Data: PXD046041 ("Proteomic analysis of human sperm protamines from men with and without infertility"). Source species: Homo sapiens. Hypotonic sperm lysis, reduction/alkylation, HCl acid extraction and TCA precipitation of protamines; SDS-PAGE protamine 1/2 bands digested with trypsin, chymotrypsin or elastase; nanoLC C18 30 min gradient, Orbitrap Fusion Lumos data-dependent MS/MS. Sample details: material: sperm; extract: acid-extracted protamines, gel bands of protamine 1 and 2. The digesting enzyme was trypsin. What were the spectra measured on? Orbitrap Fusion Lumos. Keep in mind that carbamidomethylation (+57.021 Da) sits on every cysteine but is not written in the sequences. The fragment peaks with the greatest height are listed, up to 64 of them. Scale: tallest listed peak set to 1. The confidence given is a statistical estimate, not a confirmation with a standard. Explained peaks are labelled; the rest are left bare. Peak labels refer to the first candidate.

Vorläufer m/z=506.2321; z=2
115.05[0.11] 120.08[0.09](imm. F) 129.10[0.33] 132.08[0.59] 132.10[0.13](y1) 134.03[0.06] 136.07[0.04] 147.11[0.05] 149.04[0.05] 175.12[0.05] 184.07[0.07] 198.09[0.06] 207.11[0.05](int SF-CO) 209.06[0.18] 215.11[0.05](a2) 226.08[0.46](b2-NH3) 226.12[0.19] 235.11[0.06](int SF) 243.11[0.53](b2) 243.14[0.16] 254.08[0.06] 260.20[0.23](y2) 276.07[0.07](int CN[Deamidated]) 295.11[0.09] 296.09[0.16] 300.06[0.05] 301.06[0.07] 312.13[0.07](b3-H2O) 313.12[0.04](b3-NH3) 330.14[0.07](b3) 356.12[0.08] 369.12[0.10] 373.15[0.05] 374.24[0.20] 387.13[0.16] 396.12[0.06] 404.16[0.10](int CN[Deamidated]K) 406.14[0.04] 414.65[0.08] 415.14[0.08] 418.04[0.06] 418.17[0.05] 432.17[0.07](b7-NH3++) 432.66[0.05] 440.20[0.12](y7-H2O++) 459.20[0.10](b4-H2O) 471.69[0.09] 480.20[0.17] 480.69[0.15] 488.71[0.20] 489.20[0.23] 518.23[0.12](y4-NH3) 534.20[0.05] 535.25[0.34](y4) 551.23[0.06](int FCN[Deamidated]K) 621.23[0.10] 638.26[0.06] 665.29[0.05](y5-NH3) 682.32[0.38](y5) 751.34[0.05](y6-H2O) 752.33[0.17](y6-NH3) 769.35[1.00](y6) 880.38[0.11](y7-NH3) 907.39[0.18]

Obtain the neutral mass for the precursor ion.
1010.450 Da, where the mass equals 2 times (m/z − 1.00728).

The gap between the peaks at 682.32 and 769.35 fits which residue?
Peak-to-peak difference 87.03; matches serine (S), residue mass 87.03.

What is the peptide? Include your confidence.
NQSFCN[Deamidated]KI (almost certain, 99%)

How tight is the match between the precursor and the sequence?
Taking 506.2318 as the calculated m/z, the error equals +0.5 ppm.

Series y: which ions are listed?
y1, y2, y4, y5 and y6.